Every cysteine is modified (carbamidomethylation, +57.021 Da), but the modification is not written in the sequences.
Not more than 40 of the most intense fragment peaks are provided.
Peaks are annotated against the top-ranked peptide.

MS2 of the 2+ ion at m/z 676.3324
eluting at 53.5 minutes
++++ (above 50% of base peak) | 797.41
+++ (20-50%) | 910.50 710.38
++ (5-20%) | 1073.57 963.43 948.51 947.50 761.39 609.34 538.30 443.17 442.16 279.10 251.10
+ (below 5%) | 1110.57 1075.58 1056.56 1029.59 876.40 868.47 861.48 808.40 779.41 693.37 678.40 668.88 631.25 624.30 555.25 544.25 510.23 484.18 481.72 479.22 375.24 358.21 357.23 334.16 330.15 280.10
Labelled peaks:
y3 +TVR: 375.24
y4 +Y: 538.30
y5 +A: 609.34
y6 +T: 710.38
y7 +S: 797.41
y8 +L: 910.50
y9 +Y: 1073.57
b2 +DY: 279.10
b3 +Y: 442.16
b4 +L: 555.25
y3-H2O: 357.23
y3-NH3: 358.21
y7-H2O: 779.41
a2: 251.10
Possible sequences:
* DYYLSTAYTVR, 99%
Modifications: none
Formula: C62H90N14O20
Monoisotopic mass: 1350.6456 Da
Precursor mass error: +3.4 ppm
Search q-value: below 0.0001
Order taken from the database: D1-Y2, T9-R11

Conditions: This one is from Adineta vaga. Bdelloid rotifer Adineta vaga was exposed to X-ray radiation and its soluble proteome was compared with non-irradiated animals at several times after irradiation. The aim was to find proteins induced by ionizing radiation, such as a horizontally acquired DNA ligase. The sample: material: whole animal soluble protein extract. Proteolysis was carried out with trypsin. Instrument | timsTOF Pro.